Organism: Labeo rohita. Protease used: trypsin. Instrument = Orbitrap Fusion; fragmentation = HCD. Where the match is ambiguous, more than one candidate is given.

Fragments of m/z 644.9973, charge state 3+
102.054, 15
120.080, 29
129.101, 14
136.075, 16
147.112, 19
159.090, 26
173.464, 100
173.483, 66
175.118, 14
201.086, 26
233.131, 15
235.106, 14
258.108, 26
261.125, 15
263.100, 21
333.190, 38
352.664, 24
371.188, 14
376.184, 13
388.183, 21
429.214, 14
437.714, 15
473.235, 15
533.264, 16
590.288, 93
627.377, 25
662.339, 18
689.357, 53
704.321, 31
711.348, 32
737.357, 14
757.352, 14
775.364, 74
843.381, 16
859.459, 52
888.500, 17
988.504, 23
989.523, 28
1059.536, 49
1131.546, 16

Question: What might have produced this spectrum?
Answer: M(+15.99)LSVEQAVAEGLVGAEWK
Probability correct: 99%
Alternatives: nothing close

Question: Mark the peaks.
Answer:
m/z 102.054: Imm-E
m/z 129.101: y1-H2O+
m/z 147.112: y1+
m/z 159.090: Imm-W
m/z 201.086: internal AE
m/z 233.131: a2+
m/z 258.108: internal EQ
m/z 261.125: b2+
m/z 333.190: y2+
m/z 371.188: internal AVAE
m/z 429.214: b4-H2O+
m/z 533.264: y4+
m/z 590.288: y5+
m/z 689.357: y6+
m/z 704.321: b6+
m/z 757.352: b7-H2O+
m/z 775.364: b7+
m/z 859.459: y8+
m/z 988.504: y9+
m/z 1059.536: y10+

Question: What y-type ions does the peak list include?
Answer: y1, y2, y4, y5, y6, y8, y9 and y10.

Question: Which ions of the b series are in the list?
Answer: b2, b6 and b7.

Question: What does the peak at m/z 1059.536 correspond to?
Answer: The ion y10+ accounts for m/z 1059.536: the last 10 residues (AEGLVGAEWK), charge 1+.

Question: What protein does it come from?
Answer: Epiplakin-like protein (ROHU_003980, A0A498NQT4), residues 1948 to 1965 (other genes whose proteins hold it: 1).